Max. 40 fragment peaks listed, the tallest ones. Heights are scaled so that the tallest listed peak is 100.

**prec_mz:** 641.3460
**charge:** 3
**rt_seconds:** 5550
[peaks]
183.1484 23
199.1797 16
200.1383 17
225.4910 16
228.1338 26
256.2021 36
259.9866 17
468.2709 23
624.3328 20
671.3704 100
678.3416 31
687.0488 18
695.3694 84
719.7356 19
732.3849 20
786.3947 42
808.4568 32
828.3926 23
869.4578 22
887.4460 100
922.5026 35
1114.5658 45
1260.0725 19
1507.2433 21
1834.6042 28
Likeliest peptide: [Carbamidomethyl]-LLGPDAAINLTDPDGALAK (very low, 20%) / LLGPD[Carbamidomethyl]AAINLTDPDGALAK (very low, 10%)
The site of the modification is ambiguous.
Marked peaks (first sequence): 671.3704 is y_7+ | 786.3947 is y_8+ | 887.4460 is y_9+ | 1114.5658 is y_11+ | 624.3328 is b_6+ | 695.3694 is b_7+ | 808.4568 is b_8+ | 922.5026 is b_9+ | 200.1383 is y_2-H2O+ | 256.2021 is a_2+ | 228.1338 is internal IN

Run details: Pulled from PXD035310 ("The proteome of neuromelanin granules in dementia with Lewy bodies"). The sample was prepared from Homo sapiens. Proteins were cut into peptides with trypsin. These are HCD spectra acquired on Orbitrap Fusion Lumos.